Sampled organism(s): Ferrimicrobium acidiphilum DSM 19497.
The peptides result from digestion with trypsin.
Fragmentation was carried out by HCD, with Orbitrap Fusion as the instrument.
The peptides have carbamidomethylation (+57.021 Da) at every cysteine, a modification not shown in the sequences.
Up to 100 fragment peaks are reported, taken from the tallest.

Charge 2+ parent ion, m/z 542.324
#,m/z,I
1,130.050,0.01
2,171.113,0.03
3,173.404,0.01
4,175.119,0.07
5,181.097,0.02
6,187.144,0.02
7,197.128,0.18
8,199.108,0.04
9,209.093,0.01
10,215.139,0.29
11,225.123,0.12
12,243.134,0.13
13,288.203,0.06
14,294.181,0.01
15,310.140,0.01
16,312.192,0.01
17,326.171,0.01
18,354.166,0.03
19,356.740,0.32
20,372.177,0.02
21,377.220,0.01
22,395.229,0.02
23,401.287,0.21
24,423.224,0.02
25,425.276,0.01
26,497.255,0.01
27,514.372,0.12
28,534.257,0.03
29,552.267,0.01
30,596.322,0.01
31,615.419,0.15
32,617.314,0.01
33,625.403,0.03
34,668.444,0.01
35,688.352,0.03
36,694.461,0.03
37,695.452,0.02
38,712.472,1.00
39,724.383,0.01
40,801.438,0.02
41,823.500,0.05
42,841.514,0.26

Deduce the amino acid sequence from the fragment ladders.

In neutral form, the 2+ precursor at m/z 542.324 has a mass of 1082.633 Da.

We read the y series from the C-terminus, starting from water plus a proton (19.018):
y1 175.119: +156.101 = R
y2 288.203: +113.084 = L/I
y3 401.287: +113.084 = L/I
y4 514.372: +113.085 = L/I
y5 615.419: +101.047 = T
y6 712.472: +97.053 = P
y7 841.514: +129.042 = E
Mass difference, last y ion to MH+: 242.13 = tentatively E + L/I, or K + N, order unknown

b series, N-terminal end first, starting from the mass of a proton (1.007):
b2 243.134: +242.127 = tentatively E + L/I, or K + N, order unknown
b3 372.177: +129.043 = E

Reading, N- to C-terminus: {242.127}EPTLLLR (unresolved stretches are given as masses). L = Leu or Ile.

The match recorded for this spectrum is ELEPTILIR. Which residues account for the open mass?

242.127 = EL (calculated 242.127)
Total: 1082.634 Da calculated, 1082.633 Da from the precursor.

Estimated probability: 99%
Ion assignments: y1 175.119 | y2 288.203 | y3 401.287 | y4 514.372 | y5 615.419 | y6 712.472 | y6^2+ 356.740 | y7 841.514 | b2 243.134 | b3 372.177 | y6-18 694.461 | y6-17 695.452 | y7-18 823.500 | b2-18 225.123 | b3-18 354.166 | b5-18 552.267 | a2 215.139 | PT-28 internal 171.113 | PT-18 internal 181.097 | PT internal 199.108 | PTI-18 internal 294.181 | PTI internal 312.192 | PTIL internal 425.276
Probable co-eluting peptide: HM[+15.9949]LVVQVIAQQWR (3+), giving b4 497.255 | b5 596.322 | y4 617.314 | y5 688.352 | b6 724.383 | y6 801.438